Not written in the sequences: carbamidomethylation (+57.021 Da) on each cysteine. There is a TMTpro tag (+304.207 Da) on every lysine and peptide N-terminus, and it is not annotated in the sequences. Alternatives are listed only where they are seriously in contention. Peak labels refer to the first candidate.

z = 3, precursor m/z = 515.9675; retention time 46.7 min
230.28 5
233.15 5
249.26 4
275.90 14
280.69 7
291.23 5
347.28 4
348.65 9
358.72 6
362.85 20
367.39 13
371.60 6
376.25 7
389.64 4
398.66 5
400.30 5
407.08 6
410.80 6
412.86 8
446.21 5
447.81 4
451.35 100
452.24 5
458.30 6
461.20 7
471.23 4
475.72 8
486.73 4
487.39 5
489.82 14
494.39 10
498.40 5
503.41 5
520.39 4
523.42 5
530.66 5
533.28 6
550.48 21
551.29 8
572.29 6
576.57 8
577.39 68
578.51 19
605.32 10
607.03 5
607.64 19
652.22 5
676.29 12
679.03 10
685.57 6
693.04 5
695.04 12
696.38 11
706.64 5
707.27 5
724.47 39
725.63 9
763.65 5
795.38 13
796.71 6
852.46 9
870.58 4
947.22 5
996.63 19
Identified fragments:
451.35 → y1 +K
550.48 → y2 +V
275.90 → y2++
607.64 → y3 +G
376.25 → y5++ +GS
520.39 → b3 +GGT
577.39 → b4 +G
724.47 → b5 +F
362.85 → b5++
795.38 → b6 +A
852.46 → b7 +G
996.63 → b9 +SG
367.39 → y5-H2O++
489.82 → b9-H2O++
452.24 → y1 M+1
551.29 → y2 M+1
578.51 → b4 M+1
725.63 → b5 M+1
Rank 1: GGTGFAGSGVK - confident, 99%
Calculated monoisotopic mass: 1544.8808 Da; Error: -0.1 ppm; Share of listed intensity explained: 59%; Backbone bonds with an ion: 8 of 10; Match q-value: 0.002; From protein: Nitric oxide synthase-interacting protein (NOSIP, Q9Y314); Residues: 279-289; Taxon: Homo sapiens; Stretches of unproven order: G1-T3

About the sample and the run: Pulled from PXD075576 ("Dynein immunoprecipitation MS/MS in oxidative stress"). The sample was obtained from Homo sapiens. The protease used was trypsin. Fragmentation by HCD; spectra measured on Orbitrap Eclipse. Fragment m/z values are accurate only to about 0.5.